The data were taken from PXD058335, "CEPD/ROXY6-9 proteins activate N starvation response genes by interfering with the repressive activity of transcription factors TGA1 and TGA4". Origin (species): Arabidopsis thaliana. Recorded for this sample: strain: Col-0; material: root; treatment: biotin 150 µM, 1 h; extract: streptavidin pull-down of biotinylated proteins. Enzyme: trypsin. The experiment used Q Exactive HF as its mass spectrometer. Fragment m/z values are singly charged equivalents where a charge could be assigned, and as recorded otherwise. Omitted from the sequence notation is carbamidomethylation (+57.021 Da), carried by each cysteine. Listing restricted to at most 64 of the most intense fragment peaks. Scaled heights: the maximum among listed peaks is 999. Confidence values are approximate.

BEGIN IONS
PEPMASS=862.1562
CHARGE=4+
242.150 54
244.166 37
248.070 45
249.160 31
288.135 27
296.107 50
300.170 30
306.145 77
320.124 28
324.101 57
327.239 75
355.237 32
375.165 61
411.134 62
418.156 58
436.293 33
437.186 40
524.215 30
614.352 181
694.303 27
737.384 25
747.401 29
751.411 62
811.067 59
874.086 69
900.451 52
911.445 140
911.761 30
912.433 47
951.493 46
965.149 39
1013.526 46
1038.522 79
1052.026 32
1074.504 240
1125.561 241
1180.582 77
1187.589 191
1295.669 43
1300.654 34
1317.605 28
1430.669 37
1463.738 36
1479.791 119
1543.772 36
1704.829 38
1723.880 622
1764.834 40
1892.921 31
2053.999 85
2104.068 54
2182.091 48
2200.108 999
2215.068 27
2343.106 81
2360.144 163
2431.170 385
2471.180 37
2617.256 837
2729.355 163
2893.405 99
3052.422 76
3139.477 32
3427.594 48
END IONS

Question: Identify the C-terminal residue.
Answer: Lysine, written K.

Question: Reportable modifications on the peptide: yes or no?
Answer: Negative.

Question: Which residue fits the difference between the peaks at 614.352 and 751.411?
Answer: A difference of 137.059 is observed; it matches histidine (H), residue mass 137.059.

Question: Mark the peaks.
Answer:
ion	m/z
internal-IQ	242.150
internal-SC	248.070
b3-H2O	288.135
internal-CY-CO	296.107
internal-IW	300.170
b3	306.145
internal-CY	324.101
b4-H2O	375.165
internal-SCY	411.134
internal-WAC	418.156
internal-PPLK	436.293
internal-CYI	437.186
internal-SCYI	524.215
y5	614.352
y6	751.411
y20^3	811.067
y7	911.445
y23^3	965.149
y17^2	1052.026
y8	1074.504
y19^2	1180.582
y9	1187.589
y11	1463.738
y14	1764.834
y15	1892.921
y18-H2O	2182.091
y18	2200.108
y19-NH3	2343.106
y19	2360.144
y20	2431.170
y21	2617.256
y23	2893.405

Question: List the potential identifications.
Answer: GFTSCYIWACPPLKGEDYILYCHPEIQK (very high, 99%)

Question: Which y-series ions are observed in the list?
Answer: y5, y6, y7, y8, y9, y11, y14, y15, y17, y18, y19, y20, y21 and y23.